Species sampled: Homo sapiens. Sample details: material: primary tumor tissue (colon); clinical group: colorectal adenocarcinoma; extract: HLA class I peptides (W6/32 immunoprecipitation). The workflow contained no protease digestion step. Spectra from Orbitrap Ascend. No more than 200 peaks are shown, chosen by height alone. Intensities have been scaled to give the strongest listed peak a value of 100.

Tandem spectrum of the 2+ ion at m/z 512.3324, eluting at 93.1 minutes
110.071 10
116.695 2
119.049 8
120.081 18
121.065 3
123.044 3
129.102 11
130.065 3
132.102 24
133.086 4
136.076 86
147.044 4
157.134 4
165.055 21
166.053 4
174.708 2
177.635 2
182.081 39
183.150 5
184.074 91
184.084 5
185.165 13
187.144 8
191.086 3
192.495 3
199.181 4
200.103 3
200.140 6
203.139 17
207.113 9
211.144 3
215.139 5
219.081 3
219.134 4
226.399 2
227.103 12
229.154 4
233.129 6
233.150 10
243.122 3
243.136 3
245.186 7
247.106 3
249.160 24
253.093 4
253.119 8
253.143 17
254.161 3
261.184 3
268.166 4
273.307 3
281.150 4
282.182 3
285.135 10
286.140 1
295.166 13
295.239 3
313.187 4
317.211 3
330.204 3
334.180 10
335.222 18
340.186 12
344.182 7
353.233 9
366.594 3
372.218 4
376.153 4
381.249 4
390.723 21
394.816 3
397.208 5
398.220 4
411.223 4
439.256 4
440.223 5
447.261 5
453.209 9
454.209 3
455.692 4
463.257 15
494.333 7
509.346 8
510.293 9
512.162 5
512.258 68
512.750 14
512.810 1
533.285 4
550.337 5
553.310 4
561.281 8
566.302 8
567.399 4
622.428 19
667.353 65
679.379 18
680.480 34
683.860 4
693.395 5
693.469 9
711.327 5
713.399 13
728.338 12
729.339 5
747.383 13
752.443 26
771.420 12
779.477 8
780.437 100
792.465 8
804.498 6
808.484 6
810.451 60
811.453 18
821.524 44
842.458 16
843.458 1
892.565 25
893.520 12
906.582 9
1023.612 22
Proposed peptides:
#1 KPGLLLAQAL, 90%
Formula: C48H86N12O12; Precursor mass error: +1.4 ppm; Explained intensity: 11%; Backbone bonds with an ion: 5 of 9
Peak assignments: 132.102 = y_1; 203.139 = y_2; 509.346 = b_5; 622.428 = b_6; 693.469 = b_7; 821.524 = b_8; 892.565 = b_9; 313.187 = y_3-H2O; 804.498 = b_8-NH3